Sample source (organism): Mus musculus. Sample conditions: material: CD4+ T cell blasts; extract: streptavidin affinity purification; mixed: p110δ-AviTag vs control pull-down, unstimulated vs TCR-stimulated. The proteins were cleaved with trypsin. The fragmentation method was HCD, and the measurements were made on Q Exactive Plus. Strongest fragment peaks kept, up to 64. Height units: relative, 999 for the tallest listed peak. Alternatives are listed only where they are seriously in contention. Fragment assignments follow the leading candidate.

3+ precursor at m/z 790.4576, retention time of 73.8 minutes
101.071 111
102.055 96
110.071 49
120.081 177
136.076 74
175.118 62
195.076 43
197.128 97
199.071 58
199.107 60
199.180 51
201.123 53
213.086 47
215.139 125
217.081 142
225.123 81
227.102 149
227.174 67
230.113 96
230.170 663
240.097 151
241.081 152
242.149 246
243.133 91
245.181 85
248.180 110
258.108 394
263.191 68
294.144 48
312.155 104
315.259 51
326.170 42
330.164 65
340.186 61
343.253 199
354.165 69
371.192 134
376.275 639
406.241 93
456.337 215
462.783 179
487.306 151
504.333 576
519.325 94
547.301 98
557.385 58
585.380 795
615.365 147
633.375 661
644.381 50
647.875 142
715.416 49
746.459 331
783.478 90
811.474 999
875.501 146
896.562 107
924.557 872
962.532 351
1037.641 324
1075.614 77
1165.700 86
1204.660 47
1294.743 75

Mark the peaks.
101.071 -> Imm-Q, 102.055 -> Imm-E, 199.071 -> SE-H2O internal, 199.107 -> EP-CO internal, 199.180 -> LL-CO internal, 201.123 -> IS internal, 215.139 -> LE-CO internal, 217.081 -> SE internal, 225.123 -> LE-H2O internal, 227.102 -> EP internal, 227.174 -> LL internal, 230.113 -> QE-CO internal, 230.170 -> tag ion, 240.097 -> QE-H2O internal, 242.149 -> LQ internal, 243.133 -> LE internal, 258.108 -> QE internal, 312.155 -> EIS-H2O internal, 315.259 -> a1, 330.164 -> EIS internal, 340.186 -> LEP internal, 343.253 -> b1, 371.192 -> LQE internal, 376.275 -> y1, 456.337 -> b2, 487.306 -> y2-NH3, 504.333 -> y2, 557.385 -> a3, 585.380 -> b3, 615.365 -> y3-H2O, 633.375 -> y3, 746.459 -> y4, 783.478 -> a5, 811.474 -> b5, 875.501 -> y5, 896.562 -> a6, 924.557 -> b6, 962.532 -> y6, 1037.641 -> b7, 1075.614 -> y7, 1165.700 -> b8, 1204.660 -> y8, 1294.743 -> b9

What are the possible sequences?
[TMT6plex]-LLEPELLQEISEIEQK[TMT6plex]
Assignment confidence: 0.99